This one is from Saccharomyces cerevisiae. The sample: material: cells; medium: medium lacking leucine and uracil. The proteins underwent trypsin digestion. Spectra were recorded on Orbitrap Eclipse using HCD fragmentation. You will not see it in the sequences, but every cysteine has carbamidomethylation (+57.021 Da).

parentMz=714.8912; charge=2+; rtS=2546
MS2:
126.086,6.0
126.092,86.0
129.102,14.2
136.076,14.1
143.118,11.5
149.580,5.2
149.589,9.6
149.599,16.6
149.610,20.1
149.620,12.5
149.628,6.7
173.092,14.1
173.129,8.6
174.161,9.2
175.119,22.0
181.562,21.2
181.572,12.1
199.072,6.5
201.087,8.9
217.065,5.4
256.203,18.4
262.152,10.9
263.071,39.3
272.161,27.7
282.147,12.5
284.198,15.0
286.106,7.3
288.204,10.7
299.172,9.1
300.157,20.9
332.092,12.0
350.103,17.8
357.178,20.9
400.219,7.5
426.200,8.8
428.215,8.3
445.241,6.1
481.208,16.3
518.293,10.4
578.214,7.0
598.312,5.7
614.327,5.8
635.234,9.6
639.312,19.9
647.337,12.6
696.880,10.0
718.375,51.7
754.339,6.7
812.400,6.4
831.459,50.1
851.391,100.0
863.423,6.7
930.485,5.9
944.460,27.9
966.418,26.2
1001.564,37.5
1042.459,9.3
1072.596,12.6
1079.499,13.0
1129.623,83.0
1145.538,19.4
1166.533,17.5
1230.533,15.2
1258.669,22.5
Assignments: y1 at 175.119, y2 at 288.204, y4 at 518.293, y5 at 647.337, y6 at 718.375, y7 at 831.459, y8 at 1001.564, y9 at 1072.596, y10 at 1129.623, y11 at 1258.669, b2 at 300.157, b3 at 357.178, b4 at 428.215, y3-17 at 400.219, b2-18 at 282.147, a1 at 143.118, a2 at 272.161, int GAK(+42.01) at 299.172, imm(K(ac)-17) at 126.092
Matches:
- K(+42.01)EGAK(+42.01)LAETELR | probable, 90%
Modifications: acetylation on K1 and acetylation on K5
Cleavages seen: 10 of 11
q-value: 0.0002
From protein: Protein SGM1 (SGM1, P47166)
Location: 176-187